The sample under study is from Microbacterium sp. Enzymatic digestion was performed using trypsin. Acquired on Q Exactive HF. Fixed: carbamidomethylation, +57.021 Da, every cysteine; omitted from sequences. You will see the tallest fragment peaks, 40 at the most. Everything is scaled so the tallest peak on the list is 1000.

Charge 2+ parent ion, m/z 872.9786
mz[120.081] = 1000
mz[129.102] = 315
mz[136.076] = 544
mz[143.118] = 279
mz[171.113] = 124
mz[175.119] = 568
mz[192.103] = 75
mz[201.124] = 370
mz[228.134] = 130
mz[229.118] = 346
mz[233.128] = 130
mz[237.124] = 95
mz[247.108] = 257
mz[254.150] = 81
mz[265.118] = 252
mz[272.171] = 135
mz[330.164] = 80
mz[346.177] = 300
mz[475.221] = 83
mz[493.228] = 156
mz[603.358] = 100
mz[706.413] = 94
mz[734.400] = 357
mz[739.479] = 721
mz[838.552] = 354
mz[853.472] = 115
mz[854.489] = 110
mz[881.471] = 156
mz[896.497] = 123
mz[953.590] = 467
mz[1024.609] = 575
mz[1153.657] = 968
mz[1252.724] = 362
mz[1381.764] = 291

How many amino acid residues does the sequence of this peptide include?
It has 16 residues.

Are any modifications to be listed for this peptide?
No, none.

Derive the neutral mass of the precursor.
The m/z less the proton mass (1.00728), all multiplied by 2, is 1743.943 Da.

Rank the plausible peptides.
YTVEVEADVPLIAAVR
Confidence: 0.99

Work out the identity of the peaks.
136.076 imm. Y, 143.118 int(AV-CO), 171.113 int(AV), 175.119 y1, 201.124 int(TV), 229.118 int(VE), 237.124 a2, 247.108 b2-H2O, 265.118 b2, 330.164 int(TVE), 346.177 b3-H2O, 475.221 b4-H2O, 493.228 b4, 739.479 y7, 838.552 y8, 953.590 y9, 1024.609 y10, 1153.657 y11, 1252.724 y12, 1381.764 y13

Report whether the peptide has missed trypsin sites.
No.

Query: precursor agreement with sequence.
A theoretical m/z of 872.9776 puts the error at +1.1 ppm.

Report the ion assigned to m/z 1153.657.
m/z 1153.657 = y11; the last 11 residues (EADVPLIAAVR), charge 1+.

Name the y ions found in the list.
y1, y7, y8, y9, y10, y11, y12 and y13.